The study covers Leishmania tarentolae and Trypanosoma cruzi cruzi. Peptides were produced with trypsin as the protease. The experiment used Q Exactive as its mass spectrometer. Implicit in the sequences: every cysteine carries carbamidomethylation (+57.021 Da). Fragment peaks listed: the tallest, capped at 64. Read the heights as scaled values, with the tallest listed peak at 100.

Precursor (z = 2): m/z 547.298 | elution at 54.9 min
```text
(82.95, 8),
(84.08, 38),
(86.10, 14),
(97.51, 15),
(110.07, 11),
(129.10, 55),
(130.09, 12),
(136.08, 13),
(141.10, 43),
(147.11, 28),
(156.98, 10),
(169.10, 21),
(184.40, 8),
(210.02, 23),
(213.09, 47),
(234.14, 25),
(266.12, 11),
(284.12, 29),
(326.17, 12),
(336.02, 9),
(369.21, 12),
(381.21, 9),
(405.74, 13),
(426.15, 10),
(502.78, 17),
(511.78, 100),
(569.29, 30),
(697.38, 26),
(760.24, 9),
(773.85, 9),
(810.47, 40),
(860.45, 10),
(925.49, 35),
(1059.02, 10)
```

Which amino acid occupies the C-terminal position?
K, that is, lysine.

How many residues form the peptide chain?
Its length is 10 residues.

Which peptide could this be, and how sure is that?
APDLKTSFSK
Assignment confidence: confident

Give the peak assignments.
84.08 -> imm K-17, 86.10 -> imm L/I, 129.10 -> y1-18, 130.09 -> y1-17, 141.10 -> a2, 147.11 -> y1, 169.10 -> b2, 213.09 -> int(PD), 234.14 -> y2, 266.12 -> b3-18, 284.12 -> b3, 326.17 -> int(PDL), 381.21 -> y3, 405.74 -> y7^2+, 502.78 -> y9-18^2+, 511.78 -> y9^2+, 569.29 -> y5, 697.38 -> y6, 810.47 -> y7, 860.45 -> b8, 925.49 -> y8

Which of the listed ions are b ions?
b2, b3 and b8.

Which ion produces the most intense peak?
Peak m/z 511.78 -> y9^2+: the last 9 residues (PDLKTSFSK), charge 2+.

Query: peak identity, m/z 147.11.
m/z 147.11, ion y1, the last residue (K), charge 1+.

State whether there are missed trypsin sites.
1 found, after K5.